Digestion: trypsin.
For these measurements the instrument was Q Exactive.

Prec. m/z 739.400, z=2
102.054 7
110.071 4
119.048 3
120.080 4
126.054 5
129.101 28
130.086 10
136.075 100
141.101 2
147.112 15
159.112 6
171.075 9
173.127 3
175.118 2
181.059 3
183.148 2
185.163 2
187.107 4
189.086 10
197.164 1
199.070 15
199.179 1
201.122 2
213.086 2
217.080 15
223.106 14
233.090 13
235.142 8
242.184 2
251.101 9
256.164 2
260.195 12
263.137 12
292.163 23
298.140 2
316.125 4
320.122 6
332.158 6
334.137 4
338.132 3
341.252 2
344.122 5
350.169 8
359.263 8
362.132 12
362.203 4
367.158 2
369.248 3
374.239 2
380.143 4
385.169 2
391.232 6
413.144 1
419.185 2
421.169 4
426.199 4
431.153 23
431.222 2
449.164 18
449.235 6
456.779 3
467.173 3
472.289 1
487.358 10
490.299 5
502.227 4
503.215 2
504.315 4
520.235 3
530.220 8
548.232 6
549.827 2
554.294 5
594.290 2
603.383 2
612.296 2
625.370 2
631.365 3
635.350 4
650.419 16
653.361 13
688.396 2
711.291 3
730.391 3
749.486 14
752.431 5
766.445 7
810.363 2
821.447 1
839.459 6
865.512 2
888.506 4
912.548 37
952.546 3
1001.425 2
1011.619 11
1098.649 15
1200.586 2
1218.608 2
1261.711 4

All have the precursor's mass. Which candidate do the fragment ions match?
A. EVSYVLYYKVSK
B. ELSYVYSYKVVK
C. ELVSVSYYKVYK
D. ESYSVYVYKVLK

Option D: ESYSVYVYKVLK. Series b and y, matched ions: 1 for A, 1 for B, 1 for C and 17 for D.

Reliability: 99%
Explained peaks:
136.08: imm. Y
912.55: y7
129.10: y1-H2O
292.16: int. YK
449.16: b4-H2O
650.42: y5
147.11: y1
217.08: b2
1098.65: y9
199.07: b2-H2O
223.11: int. SY-CO
749.49: y6
233.09: int. SY-H2O
263.14: int. VY
260.20: y2
362.13: b3-H2O
1011.62: y8
189.09: a2
130.09: y1-NH3
487.36: y4
251.10: int. SY
359.26: y3
235.14: int. VY-CO
350.17: int. YSV
102.05: a1
391.23: int. VYK
159.11: int. SV-CO
548.23: b5-H2O
320.12: int. SYS-H2O
449.24: int. SVYV
332.16: int. YSV-H2O
554.29: int. YVYK
490.30: int. VYKV
426.20: int. YVY
504.32: int. YKVL
380.14: b3
187.11: int. SV
1261.71: y10
362.20: int. VYV
711.29: b6-H2O
467.17: b4
338.13: int. SYS
456.78: y7++
631.37: y10++
730.39: precursor-H2O++
341.25: y3-H2O
242.18: y2-H2O
1200.59: b10-H2O
1218.61: b10
810.36: b7-H2O
549.83: y9++
Probably mixed in: YENHEGSLAETVSISNLGVAK, 3+, precursor 740.04. Ions: y4 374.24, y7 688.40, y9 888.51, b9 1001.43